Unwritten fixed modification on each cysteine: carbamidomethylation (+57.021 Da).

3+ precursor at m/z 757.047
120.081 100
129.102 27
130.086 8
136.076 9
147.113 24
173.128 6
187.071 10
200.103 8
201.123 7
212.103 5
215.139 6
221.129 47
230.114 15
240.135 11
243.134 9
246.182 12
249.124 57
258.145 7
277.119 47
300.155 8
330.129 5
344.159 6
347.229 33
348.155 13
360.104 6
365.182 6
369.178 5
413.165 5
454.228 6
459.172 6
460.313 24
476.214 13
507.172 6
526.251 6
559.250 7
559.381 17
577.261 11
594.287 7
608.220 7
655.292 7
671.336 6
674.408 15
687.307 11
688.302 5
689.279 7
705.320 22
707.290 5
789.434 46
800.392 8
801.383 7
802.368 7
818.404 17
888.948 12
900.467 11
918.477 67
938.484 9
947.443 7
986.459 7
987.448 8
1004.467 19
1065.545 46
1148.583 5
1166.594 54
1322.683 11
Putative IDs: {"FEAQTQLEGVTFEDDVLTVK": 0.99}
Bonds covered: 18 of 19
Precursor neutral mass: 2268.119 Da
Marked peaks: y1+ +K = 147.11, y2+ +V = 246.18, y3+ +T = 347.23, y4+ +L = 460.31, y5+ +V = 559.38, y6+ +D = 674.41, y7+ +D = 789.43, y8+ +E = 918.48, y9+ +F = 1065.55, y10+ +T = 1166.59, y12+ +GV = 1322.68, b2+ +FE = 277.12, b3+ +A = 348.16, b4+ +Q = 476.21, b5+ +T = 577.26, b6+ +Q = 705.32, b7+ +L = 818.40, b8+ +E = 947.44, b9+ +G = 1004.47, y1-H2O+ = 129.10, y1-NH3+ = 130.09, y8-H2O+ = 900.47, y10-H2O+ = 1148.58, y16-NH3++ = 888.95, b5-H2O+ = 559.25, b6-H2O+ = 687.31, b7-H2O+ = 800.39, b7-NH3+ = 801.38, b9-H2O+ = 986.46, b9-NH3+ = 987.45, a2+ = 249.12, VT-CO internal = 173.13, EG internal = 187.07, AQ internal = 200.10, VT internal = 201.12, QT-H2O internal = 212.10, LT internal = 215.14, QT internal = 230.11, GVT-H2O internal = 240.14, LE internal = 243.13, GVT internal = 258.15, LEG internal = 300.16, DDV internal = 330.13, EDD internal = 360.10, EDDV internal = 459.17, FEDD internal = 507.17, immonium F = 120.08

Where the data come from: Cleavage enzyme: trypsin. Spectra were acquired by HCD fragmentation; the instrument was Orbitrap Exploris 480.